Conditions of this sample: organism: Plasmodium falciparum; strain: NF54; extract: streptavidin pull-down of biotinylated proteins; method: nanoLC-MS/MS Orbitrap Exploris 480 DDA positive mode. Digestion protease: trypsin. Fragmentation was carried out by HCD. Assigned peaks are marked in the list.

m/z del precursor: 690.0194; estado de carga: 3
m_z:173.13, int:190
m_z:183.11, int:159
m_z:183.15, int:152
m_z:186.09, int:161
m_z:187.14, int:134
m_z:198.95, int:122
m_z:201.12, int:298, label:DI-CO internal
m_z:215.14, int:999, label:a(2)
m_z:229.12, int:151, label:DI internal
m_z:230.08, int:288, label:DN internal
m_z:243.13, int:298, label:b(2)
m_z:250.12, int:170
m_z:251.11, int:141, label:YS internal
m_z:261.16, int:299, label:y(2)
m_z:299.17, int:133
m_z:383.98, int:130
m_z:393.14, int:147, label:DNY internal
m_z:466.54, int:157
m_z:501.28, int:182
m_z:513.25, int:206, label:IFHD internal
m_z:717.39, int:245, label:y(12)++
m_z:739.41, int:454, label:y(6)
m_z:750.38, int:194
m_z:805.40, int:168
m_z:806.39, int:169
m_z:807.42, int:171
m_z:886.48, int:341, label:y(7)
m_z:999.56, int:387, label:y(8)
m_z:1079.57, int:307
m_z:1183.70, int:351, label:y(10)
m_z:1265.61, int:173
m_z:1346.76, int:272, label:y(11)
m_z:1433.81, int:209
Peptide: LEDNYSYAIIFHDIINK (99%)
Modifications: none
Formula: C96H142N22O29
Calculated mass: 2067.0313 Da
Error: +2.4 ppm
Intensity explained: 61%
Bond coverage: 8 of 16
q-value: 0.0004